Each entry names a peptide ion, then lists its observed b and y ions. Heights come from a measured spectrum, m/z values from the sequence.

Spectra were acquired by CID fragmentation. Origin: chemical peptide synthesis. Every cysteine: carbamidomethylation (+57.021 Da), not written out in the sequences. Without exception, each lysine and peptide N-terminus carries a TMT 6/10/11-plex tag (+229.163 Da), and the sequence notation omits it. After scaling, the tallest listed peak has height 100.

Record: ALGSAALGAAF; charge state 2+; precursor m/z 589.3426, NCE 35
237.123;7.3 = y2
365.182;4.9 = y4
414.291;2.4 = b2
471.313;100.0 = b3
478.266;7.3 = y5
549.303;2.4 = y6
558.345;7.3 = b4
629.382;2.4 = b5
700.419;9.8 = b6
813.503;9.8 = b7
870.525;2.4 = b8
941.562;17.1 = b9

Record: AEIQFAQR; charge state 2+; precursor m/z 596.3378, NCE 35
175.119;9.0 = y1
261.145;1.0 = y4++
301.207;17.0 = b1
303.178;4.0 = y2
374.215;6.0 = y3
430.250;62.0 = b2
446.238;1.0 = y7++
521.283;23.0 = y4
543.334;39.0 = b3
649.342;23.0 = y5
671.393;100.0 = b4
762.426;77.0 = y6
818.461;62.0 = b5
889.498;72.0 = b6
891.468;42.0 = y7
1017.557;43.0 = b7

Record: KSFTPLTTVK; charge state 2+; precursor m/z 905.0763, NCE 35
376.276;47.0 = y1
475.344;16.0 = y2
566.860;13.0 = b6++
568.350;2.0 = y8++
576.392;18.0 = y3
587.428;38.0 = b1
617.384;8.0 = b7++
667.908;12.0 = b8++
674.460;13.0 = b2
677.440;19.0 = y4
717.442;4.0 = b9++
790.524;8.0 = y5
821.529;23.0 = b3
887.576;100.0 = y6
922.576;35.0 = b4
988.624;19.0 = y7
1019.629;1.0 = b5
1132.713;15.0 = b6
1135.692;12.0 = y8
1222.724;50.0 = y9
1233.761;9.0 = b7
1334.808;16.0 = b8
1433.877;32.0 = b9

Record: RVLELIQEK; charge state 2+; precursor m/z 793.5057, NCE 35
364.237;3.0 = b4++
376.276;71.0 = y1
386.271;29.0 = b1
430.276;2.0 = y5++
485.340;7.0 = b2
505.318;39.0 = y2
541.350;7.0 = b7++
598.424;16.0 = b3
605.871;16.0 = b8++
633.377;53.0 = y3
727.466;91.0 = b4
746.461;32.0 = y4
840.550;23.0 = b5
859.545;94.0 = y5
953.635;32.0 = b6
988.588;18.0 = y6
1081.693;34.0 = b7
1101.672;31.0 = y7
1200.740;57.0 = y8
1210.736;100.0 = b8